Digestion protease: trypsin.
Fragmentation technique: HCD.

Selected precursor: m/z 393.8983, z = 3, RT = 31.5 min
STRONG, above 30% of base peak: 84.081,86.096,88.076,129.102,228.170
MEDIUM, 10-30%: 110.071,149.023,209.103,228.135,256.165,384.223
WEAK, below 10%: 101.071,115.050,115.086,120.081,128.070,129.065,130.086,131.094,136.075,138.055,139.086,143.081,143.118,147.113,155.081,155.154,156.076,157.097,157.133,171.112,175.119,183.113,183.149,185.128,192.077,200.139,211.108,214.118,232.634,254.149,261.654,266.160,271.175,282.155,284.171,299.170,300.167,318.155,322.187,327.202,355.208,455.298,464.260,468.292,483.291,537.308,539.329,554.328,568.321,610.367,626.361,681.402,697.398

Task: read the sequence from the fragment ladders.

Precursor m/z = 393.8983, charge = 3+, neutral mass = 1178.673 Da.

The y series goes from the C-terminus, and its starting value is water plus a proton (19.018):
y1 147.113: +128.095 = K
y2 284.171: +137.058 = H
y 626.361: +342.190 = maybe R + W; order not shown
y 697.398: +71.037 = A
Subtracting the last y ion from MH+: 482.28 = a stretch of undetermined residues

b ions, from the N-terminus, starting at a proton (1.007):
b1 157.097: +156.090 = V with the terminal +57.02
b2 256.165: +99.068 = V
b3 327.202: +71.037 = A
b4 384.223: +57.021 = G
b5 483.291: +99.068 = V
b6 554.328: +71.037 = A

From these steps alone: [Carbamidomethyl]-VVAGVA(342.190 Da)HK.

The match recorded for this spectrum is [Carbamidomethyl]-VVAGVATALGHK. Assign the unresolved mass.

342.190: TALG, 342.190 by calculation
Whole peptide: calculated 1178.677 Da, measured 1178.673.

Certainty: fairly confident
Marked peaks:
mz,ion
84.081,imm K-NH3
86.096,imm L/I
101.071,AG-CO internal
110.071,imm H
129.065,AG internal
129.102,a(1)
130.086,y(1)-NH3
143.118,VA-CO internal
147.113,y(1)
157.097,b(1)
157.133,AL-CO internal
171.112,VA internal
185.128,AL internal
228.135,VAG internal
228.170,a(2)
256.165,b(2)
266.160,y(2)-H2O
284.171,y(2)
299.170,AGVA internal
327.202,b(3)
384.223,b(4)
455.298,a(5)
483.291,b(5)
554.328,b(6)
626.361,y(6)
697.398,y(7)